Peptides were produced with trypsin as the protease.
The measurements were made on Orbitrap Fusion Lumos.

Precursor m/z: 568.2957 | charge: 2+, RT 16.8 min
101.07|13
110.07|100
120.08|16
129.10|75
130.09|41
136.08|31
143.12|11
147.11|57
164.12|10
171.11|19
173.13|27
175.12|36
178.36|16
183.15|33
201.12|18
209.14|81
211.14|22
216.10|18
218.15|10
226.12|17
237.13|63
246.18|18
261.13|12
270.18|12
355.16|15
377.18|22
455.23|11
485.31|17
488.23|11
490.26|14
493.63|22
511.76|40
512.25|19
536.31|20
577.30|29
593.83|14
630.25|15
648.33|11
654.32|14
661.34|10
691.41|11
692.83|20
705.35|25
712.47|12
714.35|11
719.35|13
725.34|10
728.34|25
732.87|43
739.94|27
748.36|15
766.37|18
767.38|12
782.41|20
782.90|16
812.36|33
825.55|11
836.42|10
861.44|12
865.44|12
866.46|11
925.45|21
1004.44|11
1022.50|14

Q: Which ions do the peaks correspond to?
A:
ion	m/z
y(1)	147.11
y(6)	725.34
y(7)	812.36
y(8)	925.45
y(9)	1022.50
y(9)++	511.76
b(2)	211.14
y(1)-H2O	129.10
y(1)-NH3	130.09
y(4)-H2O	490.26
y(7)-CH4SO	748.36
a(2)	183.15

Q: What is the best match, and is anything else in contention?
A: {"IPLSGC(+57.02)IM(+15.99)TK": "99%"}

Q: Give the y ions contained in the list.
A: y1, y6, y7, y8 and y9.

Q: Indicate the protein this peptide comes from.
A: Flagellar biosynthesis protein FlhF (VC_2068, Q9KQD2), residues 418 to 427.

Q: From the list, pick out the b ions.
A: b2.